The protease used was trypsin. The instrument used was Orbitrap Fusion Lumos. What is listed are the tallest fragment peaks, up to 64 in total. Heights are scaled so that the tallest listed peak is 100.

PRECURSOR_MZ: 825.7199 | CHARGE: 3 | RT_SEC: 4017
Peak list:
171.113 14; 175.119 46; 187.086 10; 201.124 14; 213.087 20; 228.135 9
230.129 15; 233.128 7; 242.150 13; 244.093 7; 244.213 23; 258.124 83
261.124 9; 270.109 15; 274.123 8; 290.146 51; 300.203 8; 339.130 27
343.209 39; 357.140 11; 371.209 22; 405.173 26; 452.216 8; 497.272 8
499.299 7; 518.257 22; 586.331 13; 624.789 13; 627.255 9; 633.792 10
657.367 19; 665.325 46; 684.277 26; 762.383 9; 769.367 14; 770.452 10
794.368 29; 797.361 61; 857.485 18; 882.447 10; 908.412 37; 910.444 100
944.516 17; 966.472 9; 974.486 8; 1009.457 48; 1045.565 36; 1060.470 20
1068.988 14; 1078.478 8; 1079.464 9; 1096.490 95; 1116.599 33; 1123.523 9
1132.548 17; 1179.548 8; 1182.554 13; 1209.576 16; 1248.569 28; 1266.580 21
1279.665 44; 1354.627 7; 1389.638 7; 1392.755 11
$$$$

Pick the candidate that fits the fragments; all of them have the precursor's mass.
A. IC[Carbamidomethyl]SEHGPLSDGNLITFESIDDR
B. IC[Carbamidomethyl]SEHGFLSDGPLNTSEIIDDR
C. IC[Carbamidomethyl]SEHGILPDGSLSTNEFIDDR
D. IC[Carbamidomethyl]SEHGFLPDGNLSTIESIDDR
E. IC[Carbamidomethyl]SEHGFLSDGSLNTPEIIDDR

IC[Carbamidomethyl]SEHGILPDGSLSTNEFIDDR, labeled C. Matches (b and y ions) = 8 for A, 8 for B, 18 for C, 7 for D and 8 for E.

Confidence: 0.99
Peak labels:
171.113 → internal-GI
175.119 → y1
201.124 → internal-SL
213.087 → internal-PD
244.093 → internal-NE
270.109 → internal-PDG
274.123 → b2
290.146 → y2
357.140 → internal-PDGS
405.173 → y3
518.257 → y4
624.789 → b12-H2O(2+)
627.255 → b5
633.792 → b12(2+)
665.325 → y5
684.277 → b6
769.367 → a7
794.368 → y6
797.361 → b7
882.447 → a8
908.412 → y7
910.444 → b8
1009.457 → y8
1078.478 → y9-H2O
1079.464 → y9-NH3
1096.490 → y9
1179.548 → b11
1209.576 → y10
1248.569 → b12-H2O
1266.580 → b12